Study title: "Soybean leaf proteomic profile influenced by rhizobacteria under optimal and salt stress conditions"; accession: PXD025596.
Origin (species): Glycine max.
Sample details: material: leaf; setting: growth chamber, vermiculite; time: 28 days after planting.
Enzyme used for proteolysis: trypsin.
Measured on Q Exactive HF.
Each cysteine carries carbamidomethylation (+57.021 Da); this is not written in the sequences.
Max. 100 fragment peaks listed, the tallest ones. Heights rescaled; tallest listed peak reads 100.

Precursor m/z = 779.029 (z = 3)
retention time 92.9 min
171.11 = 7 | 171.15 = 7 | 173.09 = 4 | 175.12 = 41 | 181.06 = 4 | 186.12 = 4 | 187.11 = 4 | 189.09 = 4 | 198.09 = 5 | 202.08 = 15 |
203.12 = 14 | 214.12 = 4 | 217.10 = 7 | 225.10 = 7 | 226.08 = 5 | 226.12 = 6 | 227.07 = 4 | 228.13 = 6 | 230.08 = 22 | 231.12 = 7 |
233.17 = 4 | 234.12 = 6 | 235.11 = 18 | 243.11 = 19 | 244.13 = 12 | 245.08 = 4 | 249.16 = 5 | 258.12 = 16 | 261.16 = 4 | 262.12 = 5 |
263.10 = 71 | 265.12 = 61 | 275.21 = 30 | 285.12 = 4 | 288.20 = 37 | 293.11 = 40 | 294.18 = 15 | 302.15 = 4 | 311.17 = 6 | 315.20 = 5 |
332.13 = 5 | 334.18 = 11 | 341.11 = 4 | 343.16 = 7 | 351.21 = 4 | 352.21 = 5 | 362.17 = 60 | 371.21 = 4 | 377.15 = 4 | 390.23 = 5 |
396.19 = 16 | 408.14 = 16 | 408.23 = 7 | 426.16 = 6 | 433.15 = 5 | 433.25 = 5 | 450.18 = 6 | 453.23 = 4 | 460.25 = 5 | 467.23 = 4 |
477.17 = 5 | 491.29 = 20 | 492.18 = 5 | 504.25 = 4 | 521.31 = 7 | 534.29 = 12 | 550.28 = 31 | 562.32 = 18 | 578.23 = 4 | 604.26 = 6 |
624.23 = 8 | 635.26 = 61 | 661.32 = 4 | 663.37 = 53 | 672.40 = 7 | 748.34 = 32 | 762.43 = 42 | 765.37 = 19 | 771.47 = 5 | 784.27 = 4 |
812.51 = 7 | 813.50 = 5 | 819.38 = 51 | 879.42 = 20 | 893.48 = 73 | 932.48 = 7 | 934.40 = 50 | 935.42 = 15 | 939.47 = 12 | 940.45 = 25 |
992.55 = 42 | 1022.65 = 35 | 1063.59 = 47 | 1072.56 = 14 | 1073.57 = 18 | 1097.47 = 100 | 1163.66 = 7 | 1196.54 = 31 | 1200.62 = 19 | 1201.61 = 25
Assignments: y2 at 275.21 | y3 at 390.23 | y4 at 491.29 | y5 at 562.32 | y6 at 663.37 | y7 at 762.43 | y8 at 893.48 | y9 at 992.55 | y10 at 1063.59 | b2 at 293.11 | b3 at 408.14 | b6 at 784.27 | y3-NH3++ at 187.11 | a2 at 265.12 | AVM internal at 302.15 | DNF internal at 377.15 | DNFD internal at 492.18
Call: YEDNFDSTSNVAVMVTATDKK
ID confidence: confident, 99%
Elemental formula: C99H155N25O38S
Calculated mass: 2334.0686 Da
Explained intensity: 28%
Cleavages seen: 12 of 20
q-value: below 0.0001
Precursor neutral mass: 2334.065 Da
Order taken from the database: Y1-E2, N4-D6, S7-V11
Apparently also in the isolation window: QNIGAADDVIVGDIR, 2+, precursor 778.41. Ions: y1 at 175.12 | b2 at 243.11 | y2 at 288.20 | y4 at 460.25 | y6 at 672.40 | y7 at 771.47 | y10 at 1072.56 | y12 at 1200.62